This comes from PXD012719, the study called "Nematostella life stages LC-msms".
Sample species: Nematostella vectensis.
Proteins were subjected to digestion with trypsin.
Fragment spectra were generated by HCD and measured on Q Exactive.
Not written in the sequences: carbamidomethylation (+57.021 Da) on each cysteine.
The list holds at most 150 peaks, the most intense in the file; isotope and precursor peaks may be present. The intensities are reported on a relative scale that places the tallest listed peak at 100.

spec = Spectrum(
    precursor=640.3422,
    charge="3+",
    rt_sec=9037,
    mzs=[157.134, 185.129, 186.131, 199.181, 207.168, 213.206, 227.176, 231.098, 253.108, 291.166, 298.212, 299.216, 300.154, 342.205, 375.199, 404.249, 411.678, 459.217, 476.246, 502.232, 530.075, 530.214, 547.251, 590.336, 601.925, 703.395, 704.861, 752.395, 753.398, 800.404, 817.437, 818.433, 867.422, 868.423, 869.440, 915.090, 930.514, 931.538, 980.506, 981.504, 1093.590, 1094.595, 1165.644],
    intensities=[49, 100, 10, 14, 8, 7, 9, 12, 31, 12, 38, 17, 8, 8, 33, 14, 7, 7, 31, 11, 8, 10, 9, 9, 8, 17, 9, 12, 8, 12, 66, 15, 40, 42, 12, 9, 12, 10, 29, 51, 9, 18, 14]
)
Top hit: GDNFLITEVLNDALLGSK
Probability: 90%
Modified residues: none
Calculated mass: 1918.0048 Da
Share of listed intensity explained: 17%
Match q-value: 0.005
Protein: Pyruvate kinase (NEMVEDRAFT_v1g157664, A7RER9)
Position in protein: 184-201
Assignments: {"817.437": "y8+", "703.395": "y7+", "404.249": "y4+", "291.166": "y3+", "800.404": "y8-NH3+", "930.514": "y9+", "547.251": "b5+"}